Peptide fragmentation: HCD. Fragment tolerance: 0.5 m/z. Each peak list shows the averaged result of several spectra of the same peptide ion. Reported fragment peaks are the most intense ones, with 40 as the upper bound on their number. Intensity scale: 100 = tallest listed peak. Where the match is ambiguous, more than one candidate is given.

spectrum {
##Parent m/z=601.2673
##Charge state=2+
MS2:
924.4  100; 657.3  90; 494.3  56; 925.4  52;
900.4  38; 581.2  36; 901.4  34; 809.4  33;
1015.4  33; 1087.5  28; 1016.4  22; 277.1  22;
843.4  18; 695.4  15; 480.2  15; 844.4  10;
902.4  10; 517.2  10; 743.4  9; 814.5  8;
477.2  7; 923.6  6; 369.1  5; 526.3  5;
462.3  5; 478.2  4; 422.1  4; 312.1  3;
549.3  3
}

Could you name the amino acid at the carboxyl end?
Arginine, symbol R.

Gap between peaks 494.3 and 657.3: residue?
Between the peaks lies a gap of 163.0, matching tyrosine (Y), for which the residue mass is 163.1.

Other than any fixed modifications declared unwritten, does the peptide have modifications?
None to report.

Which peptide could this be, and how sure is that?
DADGWYGVYR - 0.99

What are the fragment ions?
422.1 -> y6++ | 477.2 -> y4-NH3 | 494.3 -> y4 | 517.2 -> a5 | 657.3 -> y5 | 843.4 -> y6 | 844.4 -> y6 isotope | 900.4 -> y7 | 1015.4 -> y8 | 1016.4 -> y8 isotope